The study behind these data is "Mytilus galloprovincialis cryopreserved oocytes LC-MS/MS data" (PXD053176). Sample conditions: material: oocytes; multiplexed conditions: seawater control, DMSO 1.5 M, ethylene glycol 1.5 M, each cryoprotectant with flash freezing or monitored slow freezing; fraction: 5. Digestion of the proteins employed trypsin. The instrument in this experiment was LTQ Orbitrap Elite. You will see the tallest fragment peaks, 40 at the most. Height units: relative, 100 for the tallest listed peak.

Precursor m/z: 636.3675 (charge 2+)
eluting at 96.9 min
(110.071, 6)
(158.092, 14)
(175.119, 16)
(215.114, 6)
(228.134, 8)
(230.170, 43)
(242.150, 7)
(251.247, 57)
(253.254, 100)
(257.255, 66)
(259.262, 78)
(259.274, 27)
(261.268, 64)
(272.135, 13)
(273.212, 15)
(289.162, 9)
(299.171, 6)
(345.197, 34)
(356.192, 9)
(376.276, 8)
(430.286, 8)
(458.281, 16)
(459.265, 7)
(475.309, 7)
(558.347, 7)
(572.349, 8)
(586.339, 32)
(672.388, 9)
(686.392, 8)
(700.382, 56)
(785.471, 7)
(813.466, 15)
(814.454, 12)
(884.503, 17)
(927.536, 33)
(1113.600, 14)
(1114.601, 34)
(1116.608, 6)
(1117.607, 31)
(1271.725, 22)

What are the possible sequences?
[+229.1629]-DLQNLAVGGR [0.99]

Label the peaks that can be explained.
y1-NH3 158.092, y1 175.119, y2-NH3 215.114, internal AVG 228.134, intact tag 230.170, y3-NH3 272.135, y3 289.162, internal NLA 299.171, b1 345.197, internal LQN 356.192, a2 430.286, b2 458.281, y5 459.265, a3 558.347, y6 572.349, b3 586.339, a4 672.388, y7 686.392, b4 700.382, a5 785.471, b5 813.466, y8 814.454, b6 884.503, y9 927.536, precursor 1271.725

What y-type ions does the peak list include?
y1, y3, y5, y6, y7, y8 and y9.

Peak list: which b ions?
b1, b2, b3, b4, b5 and b6.

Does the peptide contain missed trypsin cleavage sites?
No.

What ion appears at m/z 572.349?
The m/z 572.349 peak is y6, meaning the last 6 residues (LAVGGR), charge 1+.